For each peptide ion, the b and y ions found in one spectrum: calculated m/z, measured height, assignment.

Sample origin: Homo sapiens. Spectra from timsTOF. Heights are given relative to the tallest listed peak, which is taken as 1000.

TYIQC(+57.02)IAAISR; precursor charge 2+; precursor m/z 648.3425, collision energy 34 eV
262.151, 123 [y2]
265.118, 469 [b2]
375.235, 171 [y3]
378.202, 253 [b3]
446.272, 255 [y4]
506.261, 62 [b4]
517.309, 797 [y5]
630.393, 238 [y6]
666.292, 85 [b5]
779.376, 46 [b6]
790.424, 736 [y7]
850.413, 69 [b7]
918.483, 1000 [y8]
921.450, 73 [b8]
1031.567, 203 [y9]
1194.630, 27 [y10]

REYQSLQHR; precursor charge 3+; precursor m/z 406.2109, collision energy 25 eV
286.151, 636 [b2]
312.178, 308 [y2]
320.680, 1000 [y5²⁺]
440.236, 327 [y3]
449.214, 832 [b3]
466.241, 551 [y7²⁺]
553.320, 720 [y4]
577.273, 664 [b4]
640.353, 944 [y5]
664.305, 430 [b5]

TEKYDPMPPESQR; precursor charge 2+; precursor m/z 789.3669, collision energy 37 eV
359.193, 274 [b3]
519.252, 471 [y4]
522.256, 397 [b4]
616.305, 348 [y5]
637.283, 412 [b5]
713.358, 309 [y6]
844.398, 387 [y7]
865.376, 1000 [b7]
941.451, 265 [y8]
962.429, 343 [b8]
1056.478, 152 [y9]
1219.541, 196 [y10]